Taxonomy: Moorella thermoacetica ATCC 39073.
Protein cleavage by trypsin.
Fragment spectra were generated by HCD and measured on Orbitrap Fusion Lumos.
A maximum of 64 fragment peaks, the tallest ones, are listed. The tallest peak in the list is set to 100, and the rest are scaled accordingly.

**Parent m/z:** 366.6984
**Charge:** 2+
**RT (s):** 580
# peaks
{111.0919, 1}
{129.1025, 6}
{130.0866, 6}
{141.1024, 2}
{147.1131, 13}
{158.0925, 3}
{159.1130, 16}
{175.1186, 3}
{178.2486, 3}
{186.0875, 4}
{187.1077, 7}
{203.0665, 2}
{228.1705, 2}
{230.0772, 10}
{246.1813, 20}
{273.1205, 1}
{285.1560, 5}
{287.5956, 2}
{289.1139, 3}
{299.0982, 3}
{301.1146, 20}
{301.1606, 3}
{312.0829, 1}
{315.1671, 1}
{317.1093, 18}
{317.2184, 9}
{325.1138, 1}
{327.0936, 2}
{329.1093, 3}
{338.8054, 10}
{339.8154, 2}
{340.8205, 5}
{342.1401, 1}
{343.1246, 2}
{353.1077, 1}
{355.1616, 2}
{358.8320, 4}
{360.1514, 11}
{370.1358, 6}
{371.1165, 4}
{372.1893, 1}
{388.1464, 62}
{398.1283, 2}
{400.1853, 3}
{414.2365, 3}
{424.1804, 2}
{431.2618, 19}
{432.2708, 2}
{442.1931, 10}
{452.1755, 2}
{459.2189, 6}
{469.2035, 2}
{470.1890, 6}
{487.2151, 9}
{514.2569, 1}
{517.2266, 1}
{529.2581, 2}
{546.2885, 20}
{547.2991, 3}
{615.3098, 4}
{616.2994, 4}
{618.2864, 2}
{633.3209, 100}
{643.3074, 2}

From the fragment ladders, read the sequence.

Charge 2+ and m/z 366.6984 put the neutral mass of the precursor at 731.382 Da.

y series (read from the C-terminus; start 19.018, water plus a proton):
y1 147.1131: +128.0953 = K
y2 246.1813: +99.0682 = V
y3 317.2184: +71.0371 = A
y4 431.2618: +114.0434 = N
y5 546.2885: +115.0267 = D
y6 633.3209: +87.0324 = S
Last y ion to whole peptide (MH+): 99.07 = V

b series, read from the N-terminus, beginning at a proton (1.007):
b2 187.1077: +186.1004 = a gap consistent with S + V
b ion 487.2151: +300.1074 = a gap consistent with H + Y, or N + W
Spacing between the final b ion and MH+ minus water: 227.16 = a gap consistent with K + V

VSDNAVK is the matched peptide, and its calculated mass is 731.381 Da.

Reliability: 99%
Peak assignments:
129.10	y(1)-H2O
130.09	y(1)-NH3
147.11	y(1)
158.09	internal-NA-CO
159.11	a(2)
186.09	internal-NA
187.11	b(2)
203.07	internal-SD
228.17	y(2)-H2O
230.08	internal-DN
246.18	y(2)
285.16	internal-NAV
299.10	internal-SDN-H2O
301.11	internal-DNA
317.11	internal-SDN
317.22	y(3)
388.15	internal-SDNA
400.19	internal-DNAV
414.24	y(4)-NH3
431.26	y(4)
459.22	a(5)
469.20	b(5)-H2O
470.19	b(5)-NH3
487.22	b(5)
529.26	y(5)-NH3
546.29	y(5)
615.31	y(6)-H2O
616.30	y(6)-NH3
633.32	y(6)